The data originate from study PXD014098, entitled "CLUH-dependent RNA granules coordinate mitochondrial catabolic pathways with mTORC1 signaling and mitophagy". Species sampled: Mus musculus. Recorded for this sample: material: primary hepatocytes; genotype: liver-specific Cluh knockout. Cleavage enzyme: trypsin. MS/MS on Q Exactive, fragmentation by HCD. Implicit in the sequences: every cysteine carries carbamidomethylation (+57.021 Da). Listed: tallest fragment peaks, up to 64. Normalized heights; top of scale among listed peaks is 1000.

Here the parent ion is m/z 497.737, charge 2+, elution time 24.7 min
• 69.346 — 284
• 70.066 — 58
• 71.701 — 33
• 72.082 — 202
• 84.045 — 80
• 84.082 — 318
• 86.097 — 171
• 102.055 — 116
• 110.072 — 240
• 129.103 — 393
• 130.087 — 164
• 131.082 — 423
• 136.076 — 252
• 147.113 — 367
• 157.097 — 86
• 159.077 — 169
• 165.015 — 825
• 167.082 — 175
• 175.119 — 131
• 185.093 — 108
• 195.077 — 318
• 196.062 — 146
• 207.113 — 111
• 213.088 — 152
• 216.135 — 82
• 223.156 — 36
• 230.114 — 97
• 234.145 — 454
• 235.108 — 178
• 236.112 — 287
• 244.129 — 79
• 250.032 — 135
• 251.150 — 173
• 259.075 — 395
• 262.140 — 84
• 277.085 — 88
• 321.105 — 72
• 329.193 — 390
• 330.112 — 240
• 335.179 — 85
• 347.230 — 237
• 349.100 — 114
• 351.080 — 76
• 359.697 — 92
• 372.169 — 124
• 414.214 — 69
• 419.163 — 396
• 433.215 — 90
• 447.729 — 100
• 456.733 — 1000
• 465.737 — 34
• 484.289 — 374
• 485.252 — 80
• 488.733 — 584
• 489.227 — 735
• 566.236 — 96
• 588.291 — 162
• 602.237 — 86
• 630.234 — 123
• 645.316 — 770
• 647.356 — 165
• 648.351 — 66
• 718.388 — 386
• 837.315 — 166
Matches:
- EM[+15.9949]AYHLSK (almost certain)
Share of listed intensity explained: 46%; Source protein: 11-beta-hydroxysteroid dehydrogenase 1 (Hsd11b1, P50172); Location: 49-56; Taxon: Mus musculus; Precursor neutral mass: 993.459 Da
Labelled peaks:
| m/z | ion |
|---|---|
| 84.045 | imm. E-H2O |
| 84.082 | imm. K-NH3 |
| 86.097 | imm. L/I |
| 102.055 | a1+ |
| 110.072 | imm. H |
| 129.103 | y1-H2O+ |
| 130.087 | y1-NH3+ |
| 136.076 | imm. Y |
| 147.113 | y1+ |
| 213.088 | b2-CH4SO+ |
| 216.135 | y2-H2O+ |
| 234.145 | y2+ |
| 259.075 | b2-H2O+ |
| 277.085 | b2+ |
| 330.112 | b3-H2O+ |
| 347.230 | y3+ |
| 359.697 | y6++ |
| 372.169 | b6-H2O++ |
| 414.214 | int(YHL) |
| 433.215 | y7++ |
| 465.737 | precursor-CH4SO++ |
| 484.289 | y4+ |
| 485.252 | int(AYHL) |
| 488.733 | precursor-H2O++ |
| 489.227 | precursor-NH3++ |
| 630.234 | b5-H2O+ |
| 647.356 | y5+ |
| 718.388 | y6+ |